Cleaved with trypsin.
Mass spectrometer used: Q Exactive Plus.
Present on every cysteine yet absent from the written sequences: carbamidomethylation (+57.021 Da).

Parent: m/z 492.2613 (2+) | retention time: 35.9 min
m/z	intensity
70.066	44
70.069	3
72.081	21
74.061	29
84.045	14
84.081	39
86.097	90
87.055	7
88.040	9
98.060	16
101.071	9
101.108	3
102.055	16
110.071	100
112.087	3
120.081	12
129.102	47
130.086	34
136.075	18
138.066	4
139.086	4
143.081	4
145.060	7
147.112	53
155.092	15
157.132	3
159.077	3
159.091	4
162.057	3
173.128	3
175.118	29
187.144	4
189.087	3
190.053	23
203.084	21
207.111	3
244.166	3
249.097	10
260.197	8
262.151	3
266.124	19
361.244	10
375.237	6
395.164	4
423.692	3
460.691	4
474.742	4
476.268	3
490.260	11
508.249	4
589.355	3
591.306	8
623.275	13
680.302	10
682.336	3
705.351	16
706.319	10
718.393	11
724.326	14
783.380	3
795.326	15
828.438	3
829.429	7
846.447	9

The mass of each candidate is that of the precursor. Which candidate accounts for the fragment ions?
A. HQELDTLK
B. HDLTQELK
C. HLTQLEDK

It is A, HQELDTLK.

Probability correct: 99%
Labelled peaks:
  147.11 y1
  260.20 y2
  361.24 y3
  476.27 y4
  589.36 y5
  718.39 y6
  846.45 y7
  266.12 b2
  395.16 b3
  508.25 b4
  623.28 b5
  724.33 b6
  129.10 y1-H2O
  130.09 y1-NH3
  828.44 y7-H2O
  829.43 y7-NH3
  249.10 b2-NH3
  706.32 b6-H2O
  74.06 imm. T
  84.05 imm. E-H2O
  84.08 imm. K-NH3
  86.10 imm. L/I
  88.04 imm. D
  101.07 imm. Q
  101.11 imm. K
  102.06 imm. E
  110.07 imm. H